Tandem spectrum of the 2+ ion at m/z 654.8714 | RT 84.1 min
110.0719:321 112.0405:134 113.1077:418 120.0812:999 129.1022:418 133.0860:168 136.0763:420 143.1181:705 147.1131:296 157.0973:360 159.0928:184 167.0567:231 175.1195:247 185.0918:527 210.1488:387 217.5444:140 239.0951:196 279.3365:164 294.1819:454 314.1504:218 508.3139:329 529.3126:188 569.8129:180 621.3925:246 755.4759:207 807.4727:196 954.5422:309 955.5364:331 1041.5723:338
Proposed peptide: GIPSFWLTIFK, 0.99
Molecular formula: C67H97N13O14 | Precursor mass error: +0.3 ppm | Share of listed intensity explained: 60% | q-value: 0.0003 | Protein match: Nucleosome assembly protein 1-like 1 (RRG08_032601, A0AAE0XZX0) | Position in protein: 222-232 | Organism: Elysia crispata | Stretches of unproven order: G1-I2, T8-I9
Peak annotations: 120.0812 (F immonium) | 143.1181 (a2) | 185.0918 (PS internal) | 294.1819 (y2) | 129.1022 (y1-H2O) | 157.0973 (PS-CO internal) | 1041.5723 (y8) | 508.3139 (y4) | 954.5422 (y7) | 147.1131 (y1) | 621.3925 (y5) | 807.4727 (y6) | 159.0928 (W immonium) | 569.8129 (y9++)

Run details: Species sampled: Elysia crispata. Sample details: material: mucus; time: adult. Peptides were generated by digestion with trypsin. Measured on Q Exactive (HCD).